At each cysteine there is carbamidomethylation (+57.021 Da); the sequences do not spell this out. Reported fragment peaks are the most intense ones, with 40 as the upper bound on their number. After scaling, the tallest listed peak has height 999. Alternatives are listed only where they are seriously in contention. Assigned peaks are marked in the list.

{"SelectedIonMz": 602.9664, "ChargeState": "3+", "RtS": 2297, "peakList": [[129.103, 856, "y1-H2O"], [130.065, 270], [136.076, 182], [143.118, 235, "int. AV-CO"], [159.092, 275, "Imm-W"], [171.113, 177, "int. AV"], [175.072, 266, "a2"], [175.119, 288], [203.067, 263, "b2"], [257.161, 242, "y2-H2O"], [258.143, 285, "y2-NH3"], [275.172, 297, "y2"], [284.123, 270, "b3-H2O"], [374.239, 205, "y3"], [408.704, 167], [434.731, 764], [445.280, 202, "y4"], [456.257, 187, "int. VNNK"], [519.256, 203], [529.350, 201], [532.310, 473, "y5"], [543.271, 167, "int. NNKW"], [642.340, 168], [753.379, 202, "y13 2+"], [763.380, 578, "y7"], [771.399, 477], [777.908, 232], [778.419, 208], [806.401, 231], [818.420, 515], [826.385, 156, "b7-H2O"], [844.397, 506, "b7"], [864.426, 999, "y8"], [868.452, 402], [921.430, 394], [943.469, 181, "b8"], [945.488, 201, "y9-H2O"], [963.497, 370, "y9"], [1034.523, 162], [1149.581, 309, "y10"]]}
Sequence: DSVNNKWVTCASAVQK (99%)
Modifications: only the fixed ones
Monoisotopic mass: 1805.8730 Da
Error: +2.4 ppm
Matched intensity: 62%
Cleavages seen: 10 of 15
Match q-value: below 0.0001
Neutral mass: 1805.877 Da
Order not shown by the fragments: D1-S2, N4-K6, C10-A11, Q15-K16

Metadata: The sample originates from Mus musculus. Enzyme: trypsin. Precursors were fragmented using HCD; instrument: Q Exactive HF.